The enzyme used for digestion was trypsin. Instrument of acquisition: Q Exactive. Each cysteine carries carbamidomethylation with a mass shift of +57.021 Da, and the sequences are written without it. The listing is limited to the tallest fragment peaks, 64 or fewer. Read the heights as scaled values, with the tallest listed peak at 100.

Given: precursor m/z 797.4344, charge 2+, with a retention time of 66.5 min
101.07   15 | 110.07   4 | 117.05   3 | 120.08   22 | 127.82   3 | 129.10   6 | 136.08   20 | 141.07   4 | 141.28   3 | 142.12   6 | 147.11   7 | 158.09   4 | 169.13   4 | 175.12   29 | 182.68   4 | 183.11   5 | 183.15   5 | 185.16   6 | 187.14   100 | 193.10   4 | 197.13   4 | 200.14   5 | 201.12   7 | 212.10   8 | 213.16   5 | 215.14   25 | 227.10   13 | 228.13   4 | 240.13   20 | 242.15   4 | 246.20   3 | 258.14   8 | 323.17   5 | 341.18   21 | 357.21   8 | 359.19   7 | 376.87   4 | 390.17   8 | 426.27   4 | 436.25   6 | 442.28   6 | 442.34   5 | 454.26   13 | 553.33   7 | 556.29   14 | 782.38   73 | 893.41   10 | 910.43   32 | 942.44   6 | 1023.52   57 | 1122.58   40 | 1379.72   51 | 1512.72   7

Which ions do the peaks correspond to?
{"175.12": "y1", "556.29": "y4", "782.38": "y6", "910.43": "y7", "1023.52": "y8", "1122.58": "y9", "1379.72": "y12", "215.14": "b2", "359.19": "b4", "158.09": "y1-NH3", "893.41": "y7-NH3", "197.13": "b2-H2O", "341.18": "b4-H2O", "454.26": "b5-H2O", "553.33": "b6-H2O", "187.14": "a2", "183.11": "internal SL-H2O", "185.16": "internal LV-CO", "201.12": "internal SL", "213.16": "internal LV", "227.10": "internal PE", "240.13": "internal IGS-H2O", "242.15": "internal LQ", "258.14": "internal IGS", "357.21": "internal GSLV", "390.17": "internal PEY", "101.07": "immonium Q", "120.08": "immonium F", "136.08": "immonium Y"}

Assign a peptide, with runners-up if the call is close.
1. TIGSLVLQPEYFAR (confidence 0.99)